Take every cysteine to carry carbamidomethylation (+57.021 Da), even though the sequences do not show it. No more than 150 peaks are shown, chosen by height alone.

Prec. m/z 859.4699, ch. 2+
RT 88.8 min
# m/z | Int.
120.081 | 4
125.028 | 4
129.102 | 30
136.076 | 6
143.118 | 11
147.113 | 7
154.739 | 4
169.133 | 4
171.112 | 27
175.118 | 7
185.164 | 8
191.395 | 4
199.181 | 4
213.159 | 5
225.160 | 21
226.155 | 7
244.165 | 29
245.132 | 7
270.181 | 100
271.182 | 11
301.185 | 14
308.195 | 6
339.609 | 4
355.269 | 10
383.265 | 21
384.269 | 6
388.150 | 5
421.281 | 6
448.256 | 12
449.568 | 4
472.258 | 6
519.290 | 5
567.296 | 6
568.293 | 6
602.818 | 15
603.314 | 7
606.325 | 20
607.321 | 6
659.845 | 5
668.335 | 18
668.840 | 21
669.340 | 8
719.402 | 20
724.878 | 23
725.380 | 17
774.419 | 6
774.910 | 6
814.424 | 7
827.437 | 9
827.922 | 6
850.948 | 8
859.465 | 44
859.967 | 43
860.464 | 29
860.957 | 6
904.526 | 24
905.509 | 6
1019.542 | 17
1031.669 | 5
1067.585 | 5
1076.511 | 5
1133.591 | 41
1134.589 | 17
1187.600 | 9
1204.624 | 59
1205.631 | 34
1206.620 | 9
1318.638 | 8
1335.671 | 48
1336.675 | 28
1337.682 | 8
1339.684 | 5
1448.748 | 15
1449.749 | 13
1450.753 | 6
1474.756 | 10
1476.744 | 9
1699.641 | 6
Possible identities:
* GLVIMANDGKISAFGPK (confidence 99%)
Modifications: none
Elemental formula: C77H128N20O22S
Share of listed intensity explained: 84%
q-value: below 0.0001
Neutral mass: 1716.925 Da
Order taken from the database: G1-L2, G9-K10
Ion assignments: 270.181 = b3; 1204.624 = y12; 1335.671 = y13; 859.465 = prec^2; 859.967 = prec^2 isotope; 1133.591 = y11; 1205.631 = y12 isotope; 129.102 = y1-18; 244.165 = y2; 860.464 = prec^2 2nd isotope; 1336.675 = y13 isotope; 171.112 = b2; 904.526 = y9; 724.878 = y14^2; 383.265 = b4; 668.840 = y13^2 isotope; 719.402 = y7; 606.325 = y6; 668.335 = y13^2; 725.380 = y14^2 isotope; 1134.589 = y11 isotope; 1019.542 = y10; 602.818 = y12^2; 1448.748 = y14; 301.185 = y3; 1449.749 = y14 isotope; 448.256 = y4; 271.182 = b3 isotope; 143.118 = a2; 355.269 = a4; 1474.756 = b15; 1187.600 = y12-17; 850.948 = prec-17^2; 1337.682 = y13 2nd isotope; 1318.638 = y13-17; 669.340 = y13^2 2nd isotope; 185.164 = internal LV-28; 603.314 = y12^2 isotope; 147.113 = y1; 226.155 = y2-18; 245.132 = internal IM; 814.424 = b8; 384.269 = b4 isotope; 567.296 = y11^2; 774.419 = y15^2; 1450.753 = y14 2nd isotope; 213.159 = internal LV; 519.290 = y5; 120.081 = F immonium

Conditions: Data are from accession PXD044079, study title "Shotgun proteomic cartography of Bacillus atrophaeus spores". The sample originates from Bacillus atrophaeus ATCC 9372. Recorded for this sample: strain: ATCC 9372; material: spores; extract: SDS-PAGE single band, trypsin digest. Enzyme: trypsin. The instrument used was Q Exactive HF.